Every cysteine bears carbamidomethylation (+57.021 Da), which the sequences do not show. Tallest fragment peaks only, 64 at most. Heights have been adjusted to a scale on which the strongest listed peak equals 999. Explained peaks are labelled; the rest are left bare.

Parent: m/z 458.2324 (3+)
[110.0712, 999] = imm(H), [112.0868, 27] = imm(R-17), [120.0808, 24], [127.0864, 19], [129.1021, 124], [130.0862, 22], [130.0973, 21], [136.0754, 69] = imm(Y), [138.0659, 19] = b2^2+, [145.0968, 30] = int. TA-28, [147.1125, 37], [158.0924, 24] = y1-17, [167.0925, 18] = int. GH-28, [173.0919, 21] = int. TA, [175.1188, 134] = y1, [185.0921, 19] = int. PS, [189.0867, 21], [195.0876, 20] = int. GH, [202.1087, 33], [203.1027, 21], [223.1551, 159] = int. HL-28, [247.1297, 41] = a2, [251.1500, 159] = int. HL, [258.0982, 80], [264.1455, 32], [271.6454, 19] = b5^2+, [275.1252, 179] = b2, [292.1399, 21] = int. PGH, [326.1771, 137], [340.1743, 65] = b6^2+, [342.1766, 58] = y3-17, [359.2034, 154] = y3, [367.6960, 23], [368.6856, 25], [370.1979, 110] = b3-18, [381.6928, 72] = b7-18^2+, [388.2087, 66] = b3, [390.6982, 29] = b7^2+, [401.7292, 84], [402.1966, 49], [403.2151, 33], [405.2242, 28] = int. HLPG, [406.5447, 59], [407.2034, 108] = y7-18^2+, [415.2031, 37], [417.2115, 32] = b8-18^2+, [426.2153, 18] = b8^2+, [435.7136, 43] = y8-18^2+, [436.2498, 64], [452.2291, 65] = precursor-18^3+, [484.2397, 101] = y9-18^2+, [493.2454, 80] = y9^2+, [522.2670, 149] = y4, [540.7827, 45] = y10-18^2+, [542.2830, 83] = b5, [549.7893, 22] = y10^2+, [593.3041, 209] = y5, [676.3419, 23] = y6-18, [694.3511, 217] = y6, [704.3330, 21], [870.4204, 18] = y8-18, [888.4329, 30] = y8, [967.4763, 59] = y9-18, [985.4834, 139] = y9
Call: HHLPGHTAYPSR (prob. 0.99)
Modified residues: none
Monoisotopic mass: 1371.6796 Da
Mass error: -3.1 ppm
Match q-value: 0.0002
Precursor neutral mass: 1371.675 Da

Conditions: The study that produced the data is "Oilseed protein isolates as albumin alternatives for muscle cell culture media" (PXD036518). Sample details: organism: Brassica napus; material: rapeseed protein isolate; extract: alkaline extraction, acid precipitation, soluble at pH 7.2, ultrafiltration 3 kDa. Protease: trypsin. Instrument and fragmentation method: Orbitrap Exploris 480, HCD.